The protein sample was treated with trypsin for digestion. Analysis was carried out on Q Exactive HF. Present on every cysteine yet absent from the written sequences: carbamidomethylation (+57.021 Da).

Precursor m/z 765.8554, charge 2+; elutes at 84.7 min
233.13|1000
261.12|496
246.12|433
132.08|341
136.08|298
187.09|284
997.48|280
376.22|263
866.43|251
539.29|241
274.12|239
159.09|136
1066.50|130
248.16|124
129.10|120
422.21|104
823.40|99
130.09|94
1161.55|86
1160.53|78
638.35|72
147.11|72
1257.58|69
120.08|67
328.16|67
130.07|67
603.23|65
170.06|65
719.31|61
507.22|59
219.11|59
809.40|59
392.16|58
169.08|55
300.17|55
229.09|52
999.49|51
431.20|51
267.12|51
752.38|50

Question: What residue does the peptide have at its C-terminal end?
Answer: It is lysine (K).

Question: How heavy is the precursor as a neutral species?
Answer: The expression (m/z − 1.00728) × 2 evaluates to 1529.696 Da.

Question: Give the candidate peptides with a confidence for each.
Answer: SWPYMGGNVYGATK
Probability: 98%

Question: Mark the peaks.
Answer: 147.11 -> y1, 248.16 -> y2, 376.22 -> y4, 539.29 -> y5, 638.35 -> y6, 752.38 -> y7, 809.40 -> y8, 866.43 -> y9, 997.48 -> y10, 1160.53 -> y11, 1257.58 -> y12, 274.12 -> b2, 129.10 -> y1-H2O, 130.09 -> y1-NH3, 246.12 -> a2, 229.09 -> internal-GGN, 233.13 -> internal-PY-CO, 261.12 -> internal-PY, 328.16 -> internal-GGNV, 392.16 -> internal-PYM, 136.08 -> imm. Y, 159.09 -> imm. W

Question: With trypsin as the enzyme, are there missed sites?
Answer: No, none.

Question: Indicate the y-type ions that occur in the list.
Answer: y1, y2, y4, y5, y6, y7, y8, y9, y10, y11 and y12.

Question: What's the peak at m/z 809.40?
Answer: m/z 809.40, ion y8, the last 8 residues (GNVYGATK), charge 1+.

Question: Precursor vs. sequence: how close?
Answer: Taking 765.8559 as the calculated m/z, the error equals -0.7 ppm.